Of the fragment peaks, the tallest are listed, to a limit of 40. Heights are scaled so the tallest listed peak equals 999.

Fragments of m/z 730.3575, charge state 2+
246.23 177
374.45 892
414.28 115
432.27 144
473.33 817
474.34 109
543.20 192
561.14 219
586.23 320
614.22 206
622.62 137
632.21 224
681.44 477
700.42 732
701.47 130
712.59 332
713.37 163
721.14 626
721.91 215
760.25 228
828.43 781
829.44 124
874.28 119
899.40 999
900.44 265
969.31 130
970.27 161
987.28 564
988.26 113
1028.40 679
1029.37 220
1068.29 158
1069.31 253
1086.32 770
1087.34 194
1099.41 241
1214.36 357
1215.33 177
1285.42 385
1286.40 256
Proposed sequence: SSDAAEAQNLVQAR, confident
Mods: none; Chemical formula: C58H98N20O24; Calculated monoisotopic mass: 1458.7063 Da; Precursor mass error: -4.0 ppm; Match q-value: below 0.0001; From protein: LIM zinc-binding domain-containing protein (BEMITA_LOCUS9983, A0A9P0F469); Location: 99-112; Organism: Bemisia tabaci; Order not fixed by the main ion series: S1-A4, A13-R14
Explained peaks: 246.23 y2; 432.27 b5; 473.33 y4; 474.34 y4 isotope; 543.20 b6-H2O; 561.14 b6; 586.23 y5; 614.22 b7-H2O; 632.21 b7; 700.42 y6; 701.47 y6 isotope; 721.14 precursor-H2O++; 760.25 b8; 828.43 y7; 829.44 y7 isotope; 874.28 b9; 899.40 y8; 900.44 y8 isotope; 969.31 b10-H2O; 970.27 b10-NH3; 987.28 b10; 988.26 b10 isotope; 1028.40 y9; 1029.37 y9 isotope; 1068.29 b11-H2O; 1069.31 b11-NH3; 1086.32 b11; 1087.34 b11 isotope; 1099.41 y10; 1214.36 b12; 1215.33 b12 isotope; 1285.42 y12 or b13

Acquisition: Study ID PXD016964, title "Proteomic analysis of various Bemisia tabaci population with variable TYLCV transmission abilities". Sample from Bemisia tabaci. Conditions of this sample: material: whole adult insects; medium: cotton seedlings. The digest was prepared with trypsin. Tandem mass spectra were obtained on LTQ Orbitrap Velos. Fragment m/z values are accurate only to about 0.5.